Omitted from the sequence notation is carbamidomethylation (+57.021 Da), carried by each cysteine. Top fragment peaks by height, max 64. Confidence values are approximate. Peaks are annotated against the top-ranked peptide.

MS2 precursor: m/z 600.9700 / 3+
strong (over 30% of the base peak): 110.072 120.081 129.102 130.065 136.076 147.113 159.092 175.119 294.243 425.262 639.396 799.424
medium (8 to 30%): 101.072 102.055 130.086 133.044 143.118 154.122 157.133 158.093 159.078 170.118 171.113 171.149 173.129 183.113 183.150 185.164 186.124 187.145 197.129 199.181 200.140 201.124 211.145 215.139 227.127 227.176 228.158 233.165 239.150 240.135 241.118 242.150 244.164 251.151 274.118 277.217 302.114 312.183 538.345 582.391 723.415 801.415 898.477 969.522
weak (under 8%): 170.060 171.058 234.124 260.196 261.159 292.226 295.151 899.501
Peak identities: a1 = 101.072 | imm. H = 110.072 | b2-H2O 2+ = 120.081 | imm. C(cam) = 133.044 | y1-NH3 = 158.093 | imm. W = 159.092 | y1 = 175.119 | b2-H2O = 239.150 | b2-NH3 = 240.135 | y4-NH3 2+ = 261.159 | y2-NH3 = 295.151 | y2 = 312.183 | y3 = 425.262 | y4 = 538.345 | y5 = 639.396 | y6 = 799.424 | y7 = 898.477 | y8 = 969.522
Putative peptide: QKSWWDAVCTLIHR via the M+1 peak [85%]; alternatively Q(+0.98)KSWWDAVCTLIHR [5%]
Formula: C81H122N24O21S | Matched intensity: 41% | Order not fixed by the main ion series: Q1-D6

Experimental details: Material from Homo sapiens was analysed. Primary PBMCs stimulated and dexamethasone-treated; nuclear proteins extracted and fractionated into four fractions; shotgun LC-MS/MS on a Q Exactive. Recorded for this sample: material: peripheral blood mononuclear cells; treatment: inflammatory stimulation plus dexamethasone; extract: nuclear proteins; method: Q Exactive LC-MS/MS. The digest was prepared with trypsin. Fragmentation type: HCD.